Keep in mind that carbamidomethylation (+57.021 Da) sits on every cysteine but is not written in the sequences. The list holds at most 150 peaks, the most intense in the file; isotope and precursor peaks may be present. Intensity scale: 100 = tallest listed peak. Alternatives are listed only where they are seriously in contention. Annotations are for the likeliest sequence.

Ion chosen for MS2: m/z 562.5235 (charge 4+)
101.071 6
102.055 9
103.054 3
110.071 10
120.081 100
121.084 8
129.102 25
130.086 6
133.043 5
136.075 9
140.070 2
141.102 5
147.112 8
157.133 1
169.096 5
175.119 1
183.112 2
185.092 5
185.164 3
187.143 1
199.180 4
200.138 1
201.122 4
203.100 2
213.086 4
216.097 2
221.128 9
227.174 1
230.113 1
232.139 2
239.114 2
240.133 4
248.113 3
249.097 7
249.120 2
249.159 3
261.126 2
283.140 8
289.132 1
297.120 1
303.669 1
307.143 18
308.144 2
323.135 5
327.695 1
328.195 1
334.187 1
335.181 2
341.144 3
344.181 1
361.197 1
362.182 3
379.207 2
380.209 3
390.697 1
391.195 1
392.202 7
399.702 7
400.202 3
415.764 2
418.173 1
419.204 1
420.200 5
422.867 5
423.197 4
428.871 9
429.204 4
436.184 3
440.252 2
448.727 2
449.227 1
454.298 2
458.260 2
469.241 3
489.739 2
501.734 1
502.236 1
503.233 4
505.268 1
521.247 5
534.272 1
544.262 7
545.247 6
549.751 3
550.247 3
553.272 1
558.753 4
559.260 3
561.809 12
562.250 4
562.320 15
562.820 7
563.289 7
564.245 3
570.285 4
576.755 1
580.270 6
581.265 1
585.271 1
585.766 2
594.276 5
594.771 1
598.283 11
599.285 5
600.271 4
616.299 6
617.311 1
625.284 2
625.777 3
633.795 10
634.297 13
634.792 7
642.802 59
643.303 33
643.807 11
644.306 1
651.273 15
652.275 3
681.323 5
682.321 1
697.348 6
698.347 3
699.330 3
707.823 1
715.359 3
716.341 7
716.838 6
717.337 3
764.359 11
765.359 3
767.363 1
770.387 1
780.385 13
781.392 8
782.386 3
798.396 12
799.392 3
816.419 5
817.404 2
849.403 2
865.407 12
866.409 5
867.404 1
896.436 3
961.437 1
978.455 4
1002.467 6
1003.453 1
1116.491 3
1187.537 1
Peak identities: imm Q = 101.071, a1 = 102.055, imm H = 110.071, imm F = 120.081, imm F 13C = 121.084, y1-H2O = 129.102, y1-NH3 = 130.086, imm C(cam) = 133.043, PA-CO internal = 141.102, y1 = 147.112, PA internal = 169.096, VT-H2O internal = 183.112, VT internal = 201.122, a2 = 203.100, b2-H2O = 213.086, SQ internal = 216.097, TQ internal = 230.113, HT internal = 239.114, PAN internal = 283.140, y2-H2O = 289.132, y2 = 307.143, y2 13C = 308.144, b3-H2O = 341.144, b7-H2O++ = 399.702, b7-H2O++ 13C = 400.202, y3-H2O = 418.173, PANH internal = 420.200, y11+++ = 428.871, y11+++ 13C = 429.204, y3 = 436.184, KEVT internal = 458.260, b4-H2O = 469.241, y8++ = 501.734, y8++ 13C = 502.236, PANHT internal = 521.247, y9-H2O++ = 549.751, y9-NH3++ = 550.247, y9++ = 558.753, y9++ 13C = 559.260, y4 = 564.245, y10-H2O++ = 585.271, y10-NH3++ = 585.766, y10++ = 594.276, b5-H2O = 598.283, b5-H2O 13C = 599.285, b5 = 616.299, y11-H2O++ = 633.795, y11-NH3++ = 634.297, y11-NH3++ 13C = 634.792, y11++ = 642.802, y11++ 13C = 643.303, y11++ 13C2 = 643.807, y11++ 13C3 = 644.306, y5 = 651.273, y5 13C = 652.275, b6-H2O = 697.348, b6-H2O 13C = 698.347, y12-NH3++ = 707.823, b6 = 715.359, y12++ = 716.341, y12++ 13C = 716.838, y12++ 13C2 = 717.337, y6 = 764.359, y6 13C = 765.359, b7-H2O = 798.396, b7-H2O 13C = 799.392, b7 = 816.419, y7 = 865.407, y7 13C = 866.409, y8 = 1002.467, y10 = 1187.537
Suggested sequence: ETQKEVTFPANHTISQECK (confidence 99%)
Modifications: only the fixed ones; Molecular formula: C95H151N27O34S; Intensity explained: 69%; Source protein: Testis-specific serine/threonine-protein kinase 4 (TSSK4, Q6SA08); Residues: 250-268; Observed mass: 2246.065 Da

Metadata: Source species: Homo sapiens. Proteins were subjected to digestion with trypsin. Precursor fragmentation: HCD.